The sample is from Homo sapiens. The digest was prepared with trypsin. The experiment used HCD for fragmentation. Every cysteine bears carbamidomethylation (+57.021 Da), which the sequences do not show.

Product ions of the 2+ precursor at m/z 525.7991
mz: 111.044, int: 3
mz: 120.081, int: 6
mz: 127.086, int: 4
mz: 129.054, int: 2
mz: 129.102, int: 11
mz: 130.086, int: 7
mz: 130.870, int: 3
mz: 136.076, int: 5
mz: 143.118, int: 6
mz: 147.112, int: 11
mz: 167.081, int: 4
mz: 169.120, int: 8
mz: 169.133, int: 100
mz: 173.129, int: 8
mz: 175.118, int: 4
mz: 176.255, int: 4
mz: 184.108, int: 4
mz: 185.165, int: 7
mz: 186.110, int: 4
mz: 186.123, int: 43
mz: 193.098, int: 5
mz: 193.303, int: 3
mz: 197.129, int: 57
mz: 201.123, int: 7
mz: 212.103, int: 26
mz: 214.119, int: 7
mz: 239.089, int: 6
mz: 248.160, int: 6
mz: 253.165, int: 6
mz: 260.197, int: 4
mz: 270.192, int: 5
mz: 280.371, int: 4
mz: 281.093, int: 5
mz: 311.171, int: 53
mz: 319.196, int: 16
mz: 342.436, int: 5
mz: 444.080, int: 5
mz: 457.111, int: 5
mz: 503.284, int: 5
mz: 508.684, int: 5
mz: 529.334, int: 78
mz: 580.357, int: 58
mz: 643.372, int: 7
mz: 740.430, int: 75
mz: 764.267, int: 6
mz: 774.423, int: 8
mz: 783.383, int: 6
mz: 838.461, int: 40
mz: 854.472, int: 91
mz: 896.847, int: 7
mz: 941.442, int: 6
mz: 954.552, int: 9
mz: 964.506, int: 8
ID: PVNPNPLATK - 0.99
Mods: none
Elemental formula: C47H79N13O14
Calculated monoisotopic mass: 1049.5869 Da
Matched intensity: 67%
Bonds covered: 7 of 9
From protein: RNA-binding protein FXR2 (FXR2, P51116)
Residues: 124-133
Measured neutral mass: 1049.584 Da
Interpreted peaks: a2 = 169.133, y8 = 854.472, y5 = 529.334, y7 = 740.430, b2 = 197.129, b3 = 311.171, int VN-CO = 186.123, int NP = 212.103, y3 = 319.196, y1 = 147.112, y1-H2O = 129.102, y6 = 643.372, y1-NH3 = 130.086, int VN = 214.119, y2 = 248.160, int NP-CO = 184.108